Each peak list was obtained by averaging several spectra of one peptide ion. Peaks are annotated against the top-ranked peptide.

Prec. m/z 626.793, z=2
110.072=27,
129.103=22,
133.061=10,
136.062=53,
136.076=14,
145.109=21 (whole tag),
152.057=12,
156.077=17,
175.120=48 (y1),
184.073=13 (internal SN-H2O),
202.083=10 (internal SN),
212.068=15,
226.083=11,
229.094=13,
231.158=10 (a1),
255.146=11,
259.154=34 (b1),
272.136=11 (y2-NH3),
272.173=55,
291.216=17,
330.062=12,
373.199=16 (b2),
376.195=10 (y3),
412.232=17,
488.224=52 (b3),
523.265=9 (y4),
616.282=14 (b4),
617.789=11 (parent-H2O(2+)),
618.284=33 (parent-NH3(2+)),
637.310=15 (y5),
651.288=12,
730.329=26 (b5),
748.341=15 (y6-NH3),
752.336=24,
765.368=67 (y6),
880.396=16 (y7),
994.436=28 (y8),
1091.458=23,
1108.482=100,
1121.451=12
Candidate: (itraq4)-NNDQNFSNR
Assignment confidence: almost certain, 99%
Also possible: -
Modified residues: an iTRAQ 4-plex tag on the N-terminus; Molecular formula: C47[13C]3H77N18[15N]O19; Monoisotopic mass: 1251.5714 Da; Share of listed intensity explained: 49%; Backbone bonds with an ion: 7 of 8

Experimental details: Origin (species): Plasmodium falciparum. Fragmentation = HCD.